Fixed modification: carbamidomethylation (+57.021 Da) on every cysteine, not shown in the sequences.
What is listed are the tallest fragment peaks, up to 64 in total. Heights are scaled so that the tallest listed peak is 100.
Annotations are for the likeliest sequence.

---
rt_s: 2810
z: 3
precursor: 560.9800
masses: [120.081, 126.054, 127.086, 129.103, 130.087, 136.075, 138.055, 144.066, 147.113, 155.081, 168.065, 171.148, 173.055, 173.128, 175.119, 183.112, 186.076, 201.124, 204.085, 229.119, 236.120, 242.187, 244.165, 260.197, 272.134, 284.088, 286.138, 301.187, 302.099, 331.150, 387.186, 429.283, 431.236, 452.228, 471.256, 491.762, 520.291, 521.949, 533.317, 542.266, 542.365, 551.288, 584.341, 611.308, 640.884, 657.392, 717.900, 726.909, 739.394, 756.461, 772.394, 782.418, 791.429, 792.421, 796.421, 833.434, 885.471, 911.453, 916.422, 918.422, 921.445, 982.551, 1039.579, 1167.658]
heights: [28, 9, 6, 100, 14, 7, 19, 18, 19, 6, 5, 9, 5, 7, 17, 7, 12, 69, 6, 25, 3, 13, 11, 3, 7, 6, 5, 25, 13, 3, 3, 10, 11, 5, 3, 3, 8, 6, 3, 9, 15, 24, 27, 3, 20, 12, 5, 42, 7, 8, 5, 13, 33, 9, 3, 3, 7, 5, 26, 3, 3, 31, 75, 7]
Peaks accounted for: 147.113: y1+ +K; 244.165: y2+ +P; 301.187: y3+ +G; 429.283: y4+ +K; 542.365: y5+ +L; 657.392: y6+ +D; 756.461: y7+ +V; 982.551: y9+ +PE; 1039.579: y10+ +G; 520.291: y10++; 584.341: y11++ +K; 640.884: y12++ +L; 726.909: y14++ +GD; 791.429: y15++ +E; 229.119: b2+ +VE; 286.138: b3+ +G; 796.421: b8+; 129.103: y1-H2O+; 130.087: y1-NH3+; 717.900: y14-H2O++; 782.418: y15-H2O++; 201.124: a2+; 127.086: int. GP-CO; 155.081: int. GP; 173.055: int. GD; 242.187: int. LK; 284.088: int. EGD-H2O; 302.099: int. EGD
Top hit: VEGDLKGPEVDLKGPK
Match probability: 0.50
Also possible: VEGDLKGPEVDIKGPK (0.50)

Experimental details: Sample species: Homo sapiens. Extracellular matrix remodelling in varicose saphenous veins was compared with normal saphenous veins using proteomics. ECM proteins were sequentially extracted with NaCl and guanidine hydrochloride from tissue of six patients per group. Protease used: trypsin. The spectra were recorded with HCD fragmentation.